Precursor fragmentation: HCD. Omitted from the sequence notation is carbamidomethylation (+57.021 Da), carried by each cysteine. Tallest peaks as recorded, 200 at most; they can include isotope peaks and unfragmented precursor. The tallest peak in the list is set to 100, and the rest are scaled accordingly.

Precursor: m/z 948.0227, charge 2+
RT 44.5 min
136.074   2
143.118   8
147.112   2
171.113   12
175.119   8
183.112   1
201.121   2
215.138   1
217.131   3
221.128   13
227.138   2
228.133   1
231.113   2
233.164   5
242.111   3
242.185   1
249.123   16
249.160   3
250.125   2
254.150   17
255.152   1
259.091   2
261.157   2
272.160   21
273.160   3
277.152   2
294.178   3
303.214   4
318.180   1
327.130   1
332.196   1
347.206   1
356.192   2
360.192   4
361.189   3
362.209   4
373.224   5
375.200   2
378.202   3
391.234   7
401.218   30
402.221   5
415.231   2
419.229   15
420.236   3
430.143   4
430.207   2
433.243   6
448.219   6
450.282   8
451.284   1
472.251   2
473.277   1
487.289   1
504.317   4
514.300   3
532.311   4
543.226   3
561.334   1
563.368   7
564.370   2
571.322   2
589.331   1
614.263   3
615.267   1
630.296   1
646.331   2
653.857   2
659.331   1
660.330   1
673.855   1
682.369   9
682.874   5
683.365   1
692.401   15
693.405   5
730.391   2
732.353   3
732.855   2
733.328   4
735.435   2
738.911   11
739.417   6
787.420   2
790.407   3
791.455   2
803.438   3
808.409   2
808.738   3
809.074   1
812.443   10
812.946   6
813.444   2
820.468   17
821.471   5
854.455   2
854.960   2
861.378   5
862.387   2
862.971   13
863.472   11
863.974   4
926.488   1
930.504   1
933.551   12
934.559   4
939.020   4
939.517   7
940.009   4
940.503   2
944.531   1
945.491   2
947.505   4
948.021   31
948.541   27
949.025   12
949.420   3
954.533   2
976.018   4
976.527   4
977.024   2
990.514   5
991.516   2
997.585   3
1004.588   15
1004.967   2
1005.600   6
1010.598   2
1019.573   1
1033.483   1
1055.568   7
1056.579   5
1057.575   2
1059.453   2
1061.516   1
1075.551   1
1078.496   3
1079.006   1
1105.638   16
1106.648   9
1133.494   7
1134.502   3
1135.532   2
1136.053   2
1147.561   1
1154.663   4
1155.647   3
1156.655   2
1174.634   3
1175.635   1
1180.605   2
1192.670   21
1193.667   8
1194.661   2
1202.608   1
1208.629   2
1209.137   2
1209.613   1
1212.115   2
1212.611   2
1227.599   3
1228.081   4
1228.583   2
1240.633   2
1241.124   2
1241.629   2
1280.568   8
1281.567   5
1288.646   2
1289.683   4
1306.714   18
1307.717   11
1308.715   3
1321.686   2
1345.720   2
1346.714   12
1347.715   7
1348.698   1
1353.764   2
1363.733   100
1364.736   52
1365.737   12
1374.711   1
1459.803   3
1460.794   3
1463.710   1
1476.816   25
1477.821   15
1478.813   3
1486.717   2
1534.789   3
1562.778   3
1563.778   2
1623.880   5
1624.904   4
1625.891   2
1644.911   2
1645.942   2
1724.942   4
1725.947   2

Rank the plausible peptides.
1) AVTFIGNSTAIQELFKR, 0.99

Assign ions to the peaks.
  143.118 a2
  171.113 b2
  175.119 y1
  183.112 VT-18 internal
  201.121 VT internal
  221.128 TF-28 internal
  231.113 TF-18 internal
  249.123 TF internal
  250.125 TF internal isotope
  254.150 b3-18
  255.152 b3-18 isotope
  272.160 b3
  303.214 y2
  318.180 FIG internal
  362.209 TFI internal
  391.234 a4
  401.218 b4-18
  402.221 b4-18 isotope
  419.229 b4
  420.236 b4 isotope
  450.282 y3
  451.284 y3 isotope
  504.317 a5
  514.300 b5-18
  532.311 b5
  563.368 y4
  564.370 y4 isotope
  571.322 b6-18
  589.331 b6
  653.857 y11^2
  673.855 y12-17^2
  682.369 y12^2
  682.874 y12^2 isotope
  730.391 y13-17^2
  738.911 y13^2
  739.417 y13^2 isotope
  790.407 b8
  803.438 y6-17
  812.443 y14^2
  812.946 y14^2 isotope
  813.444 y14^2 2nd isotope
  820.468 y6
  821.471 y6 isotope
  854.455 y15-17^2
  854.960 y15-17^2 isotope
  862.971 y15^2
  863.472 y15^2 isotope
  863.974 y15^2 2nd isotope
  933.551 y7
  934.559 y7 isotope
  939.020 p-18^2
  939.517 p-17^2
  948.021 p^2
  1004.588 y8
  1005.600 y8 isotope
  1105.638 y9
  1106.648 y9 isotope
  1192.670 y10
  1193.667 y10 isotope
  1194.661 y10 2nd isotope
  1289.683 y11-17
  1306.714 y11
  1307.717 y11 isotope
  1308.715 y11 2nd isotope
  1345.720 y12-18
  1346.714 y12-17
  1347.715 y12-17 isotope
  1363.733 y12
  1364.736 y12 isotope
  1365.737 y12 2nd isotope
  1459.803 y13-17
  1460.794 y13-17 isotope
  1476.816 y13
  1477.821 y13 isotope
  1478.813 y13 2nd isotope
  1623.880 y14
  1724.942 y15
  1725.947 y15 isotope

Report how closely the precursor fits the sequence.
Error in ppm: -0.2 (calculated m/z 948.0229).

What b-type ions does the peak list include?
b2, b3, b4, b5, b6 and b8.

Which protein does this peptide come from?
Tubulin beta chain (TUBB, P07437), residues 364 to 380.